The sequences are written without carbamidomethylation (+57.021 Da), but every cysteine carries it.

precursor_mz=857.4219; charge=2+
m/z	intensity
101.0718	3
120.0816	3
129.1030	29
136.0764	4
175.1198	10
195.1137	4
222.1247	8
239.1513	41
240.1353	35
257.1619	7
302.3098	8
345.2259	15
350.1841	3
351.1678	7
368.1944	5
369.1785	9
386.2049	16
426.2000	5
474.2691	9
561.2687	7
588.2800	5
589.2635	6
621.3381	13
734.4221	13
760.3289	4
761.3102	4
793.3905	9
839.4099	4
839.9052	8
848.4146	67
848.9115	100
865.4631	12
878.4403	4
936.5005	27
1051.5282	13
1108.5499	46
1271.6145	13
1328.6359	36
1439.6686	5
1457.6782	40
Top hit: QKEGYGDAMLFEGLR
Est. probability: 99%
Other possibilities: nothing close
PTMs: none | Elemental formula: C75H116N20O24S | Theoretical neutral mass: 1712.8192 Da | Precursor mass error: +5.9 ppm | Bonds covered: 13 of 14 | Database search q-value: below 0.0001 | Organism: Bos taurus | Order taken from the database: G13-L14
Ion assignments:
101.0718	3	a1
120.0816	3	Imm-F
129.1030	29	?
136.0764	4	Imm-Y
175.1198	10	y1
195.1137	4	?
222.1247	8	?
239.1513	41	b2-H2O
240.1353	35	b2-NH3
257.1619	7	b2
302.3098	8	?
345.2259	15	y3
350.1841	3	?
351.1678	7	?
368.1944	5	b3-H2O
369.1785	9	b3-NH3
386.2049	16	b3
426.2000	5	b4-NH3
474.2691	9	y4
561.2687	7	?
588.2800	5	b5-H2O
589.2635	6	b5-NH3
621.3381	13	y5
734.4221	13	y6
760.3289	4	b7-H2O
761.3102	4	b7-NH3
793.3905	9	y14 2+
839.4099	4	?
839.9052	8	?
848.4146	67	precursor-H2O 2+
848.9115	100	precursor-NH3 2+
865.4631	12	y7
878.4403	4	?
936.5005	27	y8
1051.5282	13	y9
1108.5499	46	y10
1271.6145	13	y11
1328.6359	36	y12
1439.6686	5	y13-H2O
1457.6782	40	y13

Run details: Sample: Bos taurus. Experimental condition: material: in vitro matured oocytes (pool of 200). The peptides come from proteins digested with trypsin. These spectra were measured on Q Exactive.